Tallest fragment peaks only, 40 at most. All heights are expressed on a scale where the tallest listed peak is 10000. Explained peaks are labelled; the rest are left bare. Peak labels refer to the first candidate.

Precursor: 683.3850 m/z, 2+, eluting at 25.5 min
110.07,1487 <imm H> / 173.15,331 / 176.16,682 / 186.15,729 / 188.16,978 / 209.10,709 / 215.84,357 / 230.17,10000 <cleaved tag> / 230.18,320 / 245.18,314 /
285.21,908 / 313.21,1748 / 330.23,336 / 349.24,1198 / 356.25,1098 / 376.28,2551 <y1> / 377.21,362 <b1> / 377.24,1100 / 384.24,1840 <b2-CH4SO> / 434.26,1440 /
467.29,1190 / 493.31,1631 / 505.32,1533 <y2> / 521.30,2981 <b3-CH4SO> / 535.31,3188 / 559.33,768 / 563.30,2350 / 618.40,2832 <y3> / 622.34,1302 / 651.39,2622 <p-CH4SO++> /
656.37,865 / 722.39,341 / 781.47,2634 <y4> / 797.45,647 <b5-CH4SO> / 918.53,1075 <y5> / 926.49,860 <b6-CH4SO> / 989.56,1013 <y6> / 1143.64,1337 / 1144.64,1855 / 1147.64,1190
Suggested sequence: (tmt)-M(ox)AHYLEK(tmt) 0.99
Mods: a TMT 6/10/11-plex tag on the N-terminus, oxidation on M1 and a TMT 6/10/11-plex tag on K7
Elemental formula: C56[13C]8H102N12[15N]2O16S
Theoretical neutral mass: 1364.7528 Da
Share of listed intensity explained: 53%
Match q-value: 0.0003
Source protein: Carnitine O-acetyltransferase (Crat, P47934)
Taxon: Mus musculus

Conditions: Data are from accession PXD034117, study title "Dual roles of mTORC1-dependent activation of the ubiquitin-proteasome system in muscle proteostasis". The sample comes from Mus musculus. Recorded for this sample: material: skeletal muscle. Digestion: trypsin. The experiment used Q Exactive HF as its mass spectrometer.